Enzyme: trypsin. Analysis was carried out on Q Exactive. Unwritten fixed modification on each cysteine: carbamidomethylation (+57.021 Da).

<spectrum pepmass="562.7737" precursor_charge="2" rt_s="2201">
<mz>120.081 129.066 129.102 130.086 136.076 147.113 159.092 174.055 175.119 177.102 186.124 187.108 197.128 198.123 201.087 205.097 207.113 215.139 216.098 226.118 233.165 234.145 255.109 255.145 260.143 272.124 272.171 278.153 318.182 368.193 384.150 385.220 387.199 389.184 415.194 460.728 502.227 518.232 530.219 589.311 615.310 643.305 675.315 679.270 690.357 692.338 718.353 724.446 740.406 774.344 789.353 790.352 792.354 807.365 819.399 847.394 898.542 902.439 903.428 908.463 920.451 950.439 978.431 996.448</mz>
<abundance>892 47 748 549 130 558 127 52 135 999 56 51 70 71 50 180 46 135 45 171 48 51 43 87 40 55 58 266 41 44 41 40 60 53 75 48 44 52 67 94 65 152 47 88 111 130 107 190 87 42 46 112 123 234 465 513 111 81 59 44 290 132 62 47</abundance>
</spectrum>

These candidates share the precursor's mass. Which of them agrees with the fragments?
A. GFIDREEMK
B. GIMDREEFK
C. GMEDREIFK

A, i.e. GFIDREEMK. Matched b and y ions by option: 12 for A, 2 for B and 2 for C.

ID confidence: secure, 99%
Ions assigned: 177.10 -> a2, 120.08 -> immonium F, 129.10 -> y1-H2O, 147.11 -> y1, 130.09 -> y1-NH3, 847.39 -> b7, 819.40 -> a7, 920.45 -> y7, 278.15 -> y2, 807.37 -> y6, 205.10 -> b2, 950.44 -> a8, 692.34 -> y5, 690.36 -> a6, 718.35 -> b6, 589.31 -> b5, 902.44 -> y7-H2O, 415.19 -> b4-H2O, 530.22 -> DREE internal, 978.43 -> b8, 903.43 -> y7-NH3, 389.18 -> y3-H2O, 518.23 -> y4-H2O, 460.73 -> y7 2+, 675.32 -> y5-NH3, 789.35 -> y6-H2O, 318.18 -> b3, 385.22 -> IDR internal, 260.14 -> y2-H2O